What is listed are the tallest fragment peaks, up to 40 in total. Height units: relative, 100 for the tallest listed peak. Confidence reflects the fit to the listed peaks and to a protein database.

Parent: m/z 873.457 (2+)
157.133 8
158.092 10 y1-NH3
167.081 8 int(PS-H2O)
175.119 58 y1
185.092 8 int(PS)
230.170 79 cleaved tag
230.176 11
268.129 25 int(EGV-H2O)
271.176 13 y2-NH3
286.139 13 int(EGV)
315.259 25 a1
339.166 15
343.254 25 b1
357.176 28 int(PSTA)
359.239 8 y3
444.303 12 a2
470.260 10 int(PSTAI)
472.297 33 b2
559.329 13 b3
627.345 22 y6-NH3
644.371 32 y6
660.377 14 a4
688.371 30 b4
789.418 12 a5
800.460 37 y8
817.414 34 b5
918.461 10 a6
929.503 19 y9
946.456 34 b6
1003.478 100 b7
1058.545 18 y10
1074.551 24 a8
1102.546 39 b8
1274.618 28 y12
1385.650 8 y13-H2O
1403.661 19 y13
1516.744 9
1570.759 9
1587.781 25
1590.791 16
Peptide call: (tmt)-LESEEEGVPSTAIR (prob. 99%)
Mods: a TMT 6/10/11-plex tag on the N-terminus
Molecular formula: C71[13C]4H125N18[15N]O28
Monoisotopic mass: 1744.9046 Da
Explained intensity: 90%
Cleavages seen: 10 of 13
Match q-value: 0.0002
Measured neutral mass: 1744.899 Da
Stretches of unproven order: P9-T11, A12-I13

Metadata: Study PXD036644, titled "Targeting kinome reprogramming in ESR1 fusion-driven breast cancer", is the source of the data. The study covers Homo sapiens and Mus musculus. The proteins had been digested by trypsin. Peptides were fragmented with HCD and the spectra were recorded on LTQ Orbitrap.